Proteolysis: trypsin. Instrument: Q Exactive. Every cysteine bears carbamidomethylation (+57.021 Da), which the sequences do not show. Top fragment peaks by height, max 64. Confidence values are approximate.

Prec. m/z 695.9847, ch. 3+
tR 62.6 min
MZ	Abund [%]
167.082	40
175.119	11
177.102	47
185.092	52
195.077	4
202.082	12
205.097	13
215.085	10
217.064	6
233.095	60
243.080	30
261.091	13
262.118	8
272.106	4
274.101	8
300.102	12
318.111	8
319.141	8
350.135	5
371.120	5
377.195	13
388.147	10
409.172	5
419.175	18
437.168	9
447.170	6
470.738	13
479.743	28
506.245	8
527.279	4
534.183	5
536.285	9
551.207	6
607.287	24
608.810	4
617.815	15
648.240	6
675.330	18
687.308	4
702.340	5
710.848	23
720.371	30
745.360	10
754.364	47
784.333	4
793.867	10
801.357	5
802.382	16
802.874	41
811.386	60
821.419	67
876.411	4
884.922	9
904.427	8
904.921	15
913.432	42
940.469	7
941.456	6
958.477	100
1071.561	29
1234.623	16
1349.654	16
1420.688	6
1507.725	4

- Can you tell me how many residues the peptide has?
  Its length is 18 residues.

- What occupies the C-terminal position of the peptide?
  Arginine [R].

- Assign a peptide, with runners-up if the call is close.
  EMGFNSADYIHTLTEAMR
Conf.: firm, 99%

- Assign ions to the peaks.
  * 958.48 = y8
* 821.42 = y7
* 233.10 = a2
* 811.39 = y14++
* 177.10 = GF-CO internal
* 754.36 = y13++
* 913.43 = y16++
* 802.87 = y14-NH3++
* 243.08 = b2-H2O
* 720.37 = y6
* 1071.56 = y9
* 479.74 = y8++
* 607.29 = y5
* 710.85 = y12++
* 675.33 = y11++
* 802.38 = y14-H2O++
* 1349.65 = y11
* 1234.62 = y10
* 904.92 = y16-NH3++
* 617.82 = y10++
* 205.10 = GF internal
* 377.20 = y3
* 470.74 = y8-H2O++
* 261.09 = b2
* 300.10 = b3-H2O
* 202.08 = NS internal
* 175.12 = y1
* 388.15 = NSAD internal
* 745.36 = y13-H2O++
* 536.29 = y9++
* 437.17 = SADY internal
* 884.92 = y15++
* 319.14 = GFN internal
* 274.10 = SAD internal
* 904.43 = y16-H2O++
* 262.12 = FN internal
* 318.11 = b3
* 940.47 = y8-H2O
* 447.17 = b4-H2O
* 941.46 = y8-NH3
* 1420.69 = y12
* 648.24 = b6-H2O
* 350.14 = ADY internal
* 608.81 = y10-H2O++
* 876.41 = y15-NH3++
* 527.28 = y9-H2O++
* 1507.73 = y13

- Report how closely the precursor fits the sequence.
  Expected m/z 695.9838; deviation +1.3 ppm.

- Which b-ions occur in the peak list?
  b2 and b3.